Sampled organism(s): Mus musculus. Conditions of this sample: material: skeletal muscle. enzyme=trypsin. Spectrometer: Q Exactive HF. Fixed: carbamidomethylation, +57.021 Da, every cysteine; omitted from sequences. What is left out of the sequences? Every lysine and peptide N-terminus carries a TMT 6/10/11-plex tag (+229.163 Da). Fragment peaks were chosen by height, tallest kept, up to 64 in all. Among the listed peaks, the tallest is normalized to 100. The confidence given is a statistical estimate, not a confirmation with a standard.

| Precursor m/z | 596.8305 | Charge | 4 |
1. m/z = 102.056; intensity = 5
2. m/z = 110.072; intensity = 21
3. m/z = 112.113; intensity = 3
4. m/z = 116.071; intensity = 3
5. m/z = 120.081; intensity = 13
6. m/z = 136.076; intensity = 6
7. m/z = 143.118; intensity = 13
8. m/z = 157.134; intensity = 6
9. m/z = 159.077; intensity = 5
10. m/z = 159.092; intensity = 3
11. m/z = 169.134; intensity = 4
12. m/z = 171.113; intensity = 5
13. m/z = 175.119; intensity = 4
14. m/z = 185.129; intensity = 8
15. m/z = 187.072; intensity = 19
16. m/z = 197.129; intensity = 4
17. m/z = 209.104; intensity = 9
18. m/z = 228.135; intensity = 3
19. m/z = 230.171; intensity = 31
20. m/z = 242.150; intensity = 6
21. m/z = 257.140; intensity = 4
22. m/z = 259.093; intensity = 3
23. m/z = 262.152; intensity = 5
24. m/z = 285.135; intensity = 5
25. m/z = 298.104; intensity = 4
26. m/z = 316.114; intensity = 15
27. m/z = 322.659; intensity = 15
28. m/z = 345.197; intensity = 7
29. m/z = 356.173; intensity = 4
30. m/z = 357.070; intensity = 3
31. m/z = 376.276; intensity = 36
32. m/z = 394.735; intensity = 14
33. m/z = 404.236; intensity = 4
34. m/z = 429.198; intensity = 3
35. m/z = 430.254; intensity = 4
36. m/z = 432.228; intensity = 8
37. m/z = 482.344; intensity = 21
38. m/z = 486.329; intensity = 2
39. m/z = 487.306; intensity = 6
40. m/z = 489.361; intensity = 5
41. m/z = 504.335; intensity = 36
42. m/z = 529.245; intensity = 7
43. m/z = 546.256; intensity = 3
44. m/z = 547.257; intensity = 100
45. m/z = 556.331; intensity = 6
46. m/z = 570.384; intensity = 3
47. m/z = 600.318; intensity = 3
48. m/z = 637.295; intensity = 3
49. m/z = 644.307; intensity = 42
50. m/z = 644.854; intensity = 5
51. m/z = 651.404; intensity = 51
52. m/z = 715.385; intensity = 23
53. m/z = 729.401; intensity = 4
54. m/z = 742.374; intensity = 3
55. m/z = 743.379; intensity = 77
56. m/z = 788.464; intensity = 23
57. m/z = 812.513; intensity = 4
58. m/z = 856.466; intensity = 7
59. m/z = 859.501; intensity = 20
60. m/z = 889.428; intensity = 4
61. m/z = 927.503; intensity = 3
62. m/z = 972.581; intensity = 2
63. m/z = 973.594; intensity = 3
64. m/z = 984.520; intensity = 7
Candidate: DSDPVLAGIGEEIAHFQK
Probability correct: 0.99
Molecular formula: C101[13C]8H172N24[15N]2O33
Calculated monoisotopic mass: 2383.2789 Da
Precursor error: +5.9 ppm
Bonds covered: 14 of 17
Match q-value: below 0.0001
Observed mass: 2383.293 Da
Interpreted peaks: 547.257 b3 | 743.379 b5 | 651.404 y3 | 644.307 b4 | 376.276 y1 | 504.335 y2 | 230.171 intact tag | 715.385 a5 | 788.464 y4 | 110.072 imm(H) | 859.501 y5 | 187.072 GE internal | 316.114 GEE internal | 394.735 y4²⁺ | 143.118 GI-CO internal | 120.081 imm(F) | 209.104 AH internal | 185.129 LA internal | 432.228 b2 | 529.245 b3-H2O | 856.466 b6 | 345.197 b1 | 984.520 b8 | 242.150 LAG internal | 157.134 LA-CO internal | 487.306 y2-NH3 | 102.056 imm(E) | 285.135 HF internal | 159.077 GE-CO internal | 171.113 GI internal | 197.129 PV internal | 356.173 AHF internal | 257.140 HF-CO internal | 169.134 PV-CO internal | 430.254 y5²⁺ | 298.104 GEE-H2O internal | 404.236 a2 | 729.401 y11²⁺ | 927.503 b7 | 228.135 GIG internal | 259.093 EE internal | 429.198 IGEE internal | 972.581 y6